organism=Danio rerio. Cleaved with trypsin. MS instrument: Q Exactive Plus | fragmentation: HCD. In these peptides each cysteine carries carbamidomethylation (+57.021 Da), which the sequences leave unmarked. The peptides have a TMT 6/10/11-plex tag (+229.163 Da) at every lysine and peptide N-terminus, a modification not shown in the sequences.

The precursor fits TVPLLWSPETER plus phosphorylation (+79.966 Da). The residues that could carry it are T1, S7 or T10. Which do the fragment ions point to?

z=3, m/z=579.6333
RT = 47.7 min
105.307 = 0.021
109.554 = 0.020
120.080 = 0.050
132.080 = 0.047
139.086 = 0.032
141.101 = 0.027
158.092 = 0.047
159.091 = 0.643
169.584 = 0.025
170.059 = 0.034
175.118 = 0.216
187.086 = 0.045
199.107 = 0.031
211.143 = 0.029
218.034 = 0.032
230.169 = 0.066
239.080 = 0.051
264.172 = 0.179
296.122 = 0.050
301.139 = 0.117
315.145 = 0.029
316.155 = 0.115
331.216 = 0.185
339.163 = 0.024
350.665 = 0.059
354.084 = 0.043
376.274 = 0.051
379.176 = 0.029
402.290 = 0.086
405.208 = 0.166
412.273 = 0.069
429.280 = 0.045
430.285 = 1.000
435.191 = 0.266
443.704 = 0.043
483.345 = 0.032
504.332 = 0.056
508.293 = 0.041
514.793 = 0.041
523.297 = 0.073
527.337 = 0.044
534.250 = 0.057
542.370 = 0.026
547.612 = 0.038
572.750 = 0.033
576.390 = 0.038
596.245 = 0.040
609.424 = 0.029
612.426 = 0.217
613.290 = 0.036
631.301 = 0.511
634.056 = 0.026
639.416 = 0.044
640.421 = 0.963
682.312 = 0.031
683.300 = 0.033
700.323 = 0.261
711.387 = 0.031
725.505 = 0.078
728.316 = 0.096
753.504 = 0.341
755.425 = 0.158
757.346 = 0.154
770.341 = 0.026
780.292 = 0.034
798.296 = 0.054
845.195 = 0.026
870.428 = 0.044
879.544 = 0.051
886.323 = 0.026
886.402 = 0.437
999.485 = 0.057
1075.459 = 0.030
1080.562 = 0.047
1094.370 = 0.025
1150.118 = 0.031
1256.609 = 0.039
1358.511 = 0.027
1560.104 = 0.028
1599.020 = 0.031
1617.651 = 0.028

The modification is placed on S7, which gives TVPLLWS[+79.9663]PETER. S7, not T10, is consistent with y5(2+) at 316.155, y3 at 405.208 and y5 at 631.301. S7 accounts for b2 at 430.285, b4 at 640.421 and b5 at 753.504, which T1 cannot do.

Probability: 99%
Marked peaks: 430.285 is b2, 640.421 is b4, 159.091 is immonium W, 631.301 is y5, 886.402 is y7-H3PO4, 753.504 is b5, 700.323 is y6-H3PO4, 612.426 is a4, 175.118 is y1, 331.216 is b1, 405.208 is y3, 316.155 is y5(2+), 402.290 is a2, 725.505 is a5, 412.273 is b2-H2O, 230.169 is intact tag, 350.665 is y6-H3PO4(2+), 534.250 is y4, 999.485 is y8-H3PO4, 798.296 is y6, 158.092 is y1-NH3, 527.337 is b3, 354.084 is internal-WS[+79.9663], 443.704 is y7-H3PO4(2+), 613.290 is y5-H2O, 780.292 is y6-H2O, 211.143 is internal-PL